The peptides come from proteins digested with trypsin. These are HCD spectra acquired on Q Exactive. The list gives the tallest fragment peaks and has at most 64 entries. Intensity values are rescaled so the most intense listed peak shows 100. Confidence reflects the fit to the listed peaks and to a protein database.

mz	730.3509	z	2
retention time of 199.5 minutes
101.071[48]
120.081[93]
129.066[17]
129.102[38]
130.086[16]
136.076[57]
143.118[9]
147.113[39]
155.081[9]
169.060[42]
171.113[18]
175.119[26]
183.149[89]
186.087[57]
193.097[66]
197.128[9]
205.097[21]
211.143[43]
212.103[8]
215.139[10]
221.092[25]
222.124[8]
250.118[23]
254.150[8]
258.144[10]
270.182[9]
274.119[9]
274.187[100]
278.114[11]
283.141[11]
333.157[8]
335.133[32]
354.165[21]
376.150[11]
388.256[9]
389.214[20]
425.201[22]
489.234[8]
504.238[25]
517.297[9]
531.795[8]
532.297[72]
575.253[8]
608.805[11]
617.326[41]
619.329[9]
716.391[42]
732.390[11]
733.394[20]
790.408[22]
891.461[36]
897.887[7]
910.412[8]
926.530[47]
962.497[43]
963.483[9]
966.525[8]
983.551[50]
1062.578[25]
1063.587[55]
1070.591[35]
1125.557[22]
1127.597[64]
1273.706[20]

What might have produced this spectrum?
GYNYATC(cam)LEGALK
Reliability: firm, 99%
Close rivals: none

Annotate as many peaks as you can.
* 129.10 = y1-H2O
* 130.09 = y1-NH3
* 136.08 = imm Y
* 147.11 = y1
* 193.10 = a2
* 221.09 = b2
* 335.13 = b3
* 388.26 = y4
* 517.30 = y5
* 790.41 = y7
* 891.46 = y8
* 962.50 = y9
* 1125.56 = y10